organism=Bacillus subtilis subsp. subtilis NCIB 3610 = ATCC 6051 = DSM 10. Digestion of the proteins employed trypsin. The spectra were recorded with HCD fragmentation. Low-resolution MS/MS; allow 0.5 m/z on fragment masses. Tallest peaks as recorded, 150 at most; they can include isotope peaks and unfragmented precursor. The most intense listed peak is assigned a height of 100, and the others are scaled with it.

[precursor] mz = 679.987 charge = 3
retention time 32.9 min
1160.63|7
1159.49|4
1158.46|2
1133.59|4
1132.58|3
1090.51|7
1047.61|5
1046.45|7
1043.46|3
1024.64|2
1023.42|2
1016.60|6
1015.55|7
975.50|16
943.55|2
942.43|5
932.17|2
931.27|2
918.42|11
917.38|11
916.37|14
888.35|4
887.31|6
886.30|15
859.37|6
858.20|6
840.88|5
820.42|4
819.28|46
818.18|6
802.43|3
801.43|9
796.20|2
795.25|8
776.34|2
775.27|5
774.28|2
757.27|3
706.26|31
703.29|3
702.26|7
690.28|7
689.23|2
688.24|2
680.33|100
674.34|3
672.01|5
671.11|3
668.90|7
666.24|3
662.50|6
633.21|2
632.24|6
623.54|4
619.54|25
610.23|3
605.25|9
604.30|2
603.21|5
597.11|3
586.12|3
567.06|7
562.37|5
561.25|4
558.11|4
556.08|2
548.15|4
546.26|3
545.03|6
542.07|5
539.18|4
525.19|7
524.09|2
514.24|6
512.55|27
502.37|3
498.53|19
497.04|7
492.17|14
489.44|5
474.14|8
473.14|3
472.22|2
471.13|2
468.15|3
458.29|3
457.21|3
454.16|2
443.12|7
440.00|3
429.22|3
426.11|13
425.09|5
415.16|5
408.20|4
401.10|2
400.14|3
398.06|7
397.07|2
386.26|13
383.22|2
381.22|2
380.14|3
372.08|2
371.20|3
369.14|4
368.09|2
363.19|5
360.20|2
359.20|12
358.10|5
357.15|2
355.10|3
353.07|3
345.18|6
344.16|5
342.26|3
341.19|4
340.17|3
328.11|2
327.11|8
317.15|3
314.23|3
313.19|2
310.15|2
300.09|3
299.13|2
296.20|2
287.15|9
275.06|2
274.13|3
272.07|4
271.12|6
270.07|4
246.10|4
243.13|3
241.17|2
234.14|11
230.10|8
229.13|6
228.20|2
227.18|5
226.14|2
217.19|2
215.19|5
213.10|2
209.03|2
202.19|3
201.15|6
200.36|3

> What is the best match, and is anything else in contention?
RYYGGC[Carbamidomethyl]EHVDVVEDIAR [99%]

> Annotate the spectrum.
229.13 is y2-NH3, 246.10 is y2, 341.19 is y3-H2O, 359.20 is y3, 360.20 is y3 isotope, 457.21 is y4-NH3, 474.14 is y4, 512.55 is b8++, 603.21 is y5, 604.30 is y5 isotope, 619.54 is b10++, 668.90 is b11++, 702.26 is y6, 703.29 is y6 isotope, 757.27 is b6, 801.43 is y7, 802.43 is y7 isotope, 886.30 is b7, 887.31 is b7 isotope, 916.37 is y8, 1015.55 is y9, 1023.42 is b8

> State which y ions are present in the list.
y2, y3, y4, y5, y6, y7, y8 and y9.

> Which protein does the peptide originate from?
Serine hydroxymethyltransferase (glyA, P39148), residues 59 to 75.

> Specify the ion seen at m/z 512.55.
That peak, m/z 512.55, is b8++: the first 8 residues (RYYGGCEH), charge 2+.